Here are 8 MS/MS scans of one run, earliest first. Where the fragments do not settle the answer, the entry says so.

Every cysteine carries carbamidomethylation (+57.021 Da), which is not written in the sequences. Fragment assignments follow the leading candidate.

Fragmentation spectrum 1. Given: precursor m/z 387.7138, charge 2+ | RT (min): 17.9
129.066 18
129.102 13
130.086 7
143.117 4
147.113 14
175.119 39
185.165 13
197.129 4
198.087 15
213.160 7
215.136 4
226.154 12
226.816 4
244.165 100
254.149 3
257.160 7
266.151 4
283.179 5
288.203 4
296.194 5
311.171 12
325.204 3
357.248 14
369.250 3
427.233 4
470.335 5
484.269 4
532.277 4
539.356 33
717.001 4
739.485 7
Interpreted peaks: no assignments
Candidate: no confident match

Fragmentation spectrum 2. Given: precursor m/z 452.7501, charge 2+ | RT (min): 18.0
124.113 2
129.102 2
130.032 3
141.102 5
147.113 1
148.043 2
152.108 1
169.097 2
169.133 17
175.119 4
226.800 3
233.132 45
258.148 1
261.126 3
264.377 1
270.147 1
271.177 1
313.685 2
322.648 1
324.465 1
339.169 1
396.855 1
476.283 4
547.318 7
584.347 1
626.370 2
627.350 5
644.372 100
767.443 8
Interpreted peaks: 175.119 -> y1 +R, 547.318 -> y5, 644.372 -> y6 +P, 261.126 -> b2 +M[Oxidation]L, 626.370 -> y6-H2O, 627.350 -> y6-NH3, 313.685 -> y6-H2O++, 233.132 -> a2
Candidate: M[Oxidation]LPSVVSR (uncertain, 45%)

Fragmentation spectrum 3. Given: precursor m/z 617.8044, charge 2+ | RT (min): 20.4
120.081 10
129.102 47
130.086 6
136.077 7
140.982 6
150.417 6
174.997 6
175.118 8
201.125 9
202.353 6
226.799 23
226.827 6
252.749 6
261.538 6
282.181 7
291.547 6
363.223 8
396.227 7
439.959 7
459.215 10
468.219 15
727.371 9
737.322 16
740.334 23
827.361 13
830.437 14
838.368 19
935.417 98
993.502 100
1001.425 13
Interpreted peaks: no assignments
Candidate: unassigned

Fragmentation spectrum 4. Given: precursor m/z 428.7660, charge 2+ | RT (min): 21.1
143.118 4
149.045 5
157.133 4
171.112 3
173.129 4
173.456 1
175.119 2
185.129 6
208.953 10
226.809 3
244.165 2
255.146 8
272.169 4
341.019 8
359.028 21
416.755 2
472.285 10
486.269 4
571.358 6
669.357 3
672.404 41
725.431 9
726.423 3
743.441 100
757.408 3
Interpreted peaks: 175.119 -> y1 +R, 272.169 -> y2 +P, 672.404 -> y6, 743.441 -> y7 +A, 185.129 -> b2 +LA, 255.146 -> y2-NH3, 725.431 -> y7-H2O, 157.133 -> a2, 244.165 -> a3
Candidate: LASVLTPR (outside chance, 35%); or LASVITPR (outside chance, 35%)

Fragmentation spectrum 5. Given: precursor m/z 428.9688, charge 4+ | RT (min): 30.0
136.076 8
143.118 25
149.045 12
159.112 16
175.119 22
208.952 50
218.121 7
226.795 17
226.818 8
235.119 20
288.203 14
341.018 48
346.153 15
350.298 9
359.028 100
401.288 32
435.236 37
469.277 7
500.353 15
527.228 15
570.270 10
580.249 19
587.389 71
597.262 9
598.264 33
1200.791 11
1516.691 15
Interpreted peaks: no assignments
Candidate: not identified
A peptide near this m/z would explain some peaks: HPEYAVSVLLR (3+, m/z 428.57): 175.119 -> y1, 235.119 -> b2, 288.203 -> y2, 401.288 -> y3, 500.353 -> y4, 527.228 -> b4, 587.389 -> y5, 598.264 -> b5

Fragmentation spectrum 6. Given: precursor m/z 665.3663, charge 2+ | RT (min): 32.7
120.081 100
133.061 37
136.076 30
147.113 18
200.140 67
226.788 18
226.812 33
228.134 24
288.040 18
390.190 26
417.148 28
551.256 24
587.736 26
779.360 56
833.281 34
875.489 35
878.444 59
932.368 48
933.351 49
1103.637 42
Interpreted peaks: no assignments
Candidate: not identified

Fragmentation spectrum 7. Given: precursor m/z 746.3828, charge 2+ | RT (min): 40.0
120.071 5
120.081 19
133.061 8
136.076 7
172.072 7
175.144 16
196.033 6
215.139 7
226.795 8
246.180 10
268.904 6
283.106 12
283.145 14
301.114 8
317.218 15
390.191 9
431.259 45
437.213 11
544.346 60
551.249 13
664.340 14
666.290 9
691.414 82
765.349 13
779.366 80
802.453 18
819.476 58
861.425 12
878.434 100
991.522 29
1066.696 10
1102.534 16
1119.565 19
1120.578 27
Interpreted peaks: no assignments
Candidate: unknown

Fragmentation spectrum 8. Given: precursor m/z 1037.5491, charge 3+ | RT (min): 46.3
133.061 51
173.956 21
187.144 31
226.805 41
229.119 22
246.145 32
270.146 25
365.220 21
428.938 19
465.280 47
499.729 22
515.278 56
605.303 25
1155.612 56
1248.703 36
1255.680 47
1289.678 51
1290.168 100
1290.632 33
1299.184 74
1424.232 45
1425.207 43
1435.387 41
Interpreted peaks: no assignments
Candidate: unassigned

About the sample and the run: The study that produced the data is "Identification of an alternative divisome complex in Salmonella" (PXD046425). The sample material stems from Salmonella enterica subsp. enterica serovar Typhimurium str. SL1344. The study asks which proteins form the cell division complex (divisome) in Salmonella Typhimurium, which has two alternative septal penicillin-binding proteins, PBP3 and PBP3SAL. Divisome complexes were pulled down from detergent-solubilised membranes of mutants lacking either PBP3 or PBP3SAL, grown at acidic pH, and identified by proteomics. A wild-type membrane control grown at neutral pH was also prepared. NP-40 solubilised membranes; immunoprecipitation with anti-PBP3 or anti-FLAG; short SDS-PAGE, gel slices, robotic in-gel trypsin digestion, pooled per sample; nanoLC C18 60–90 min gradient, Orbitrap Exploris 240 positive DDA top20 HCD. Sample conditions: strain: SL1344; material: membrane protein pull-down; genotype: deletion of PBP3SAL; medium: LB pH 4.6; time: mid-exponential phase; extract: NP-40 solubilised membrane proteins. The proteins were cleaved with trypsin. The data come from Orbitrap Exploris 240.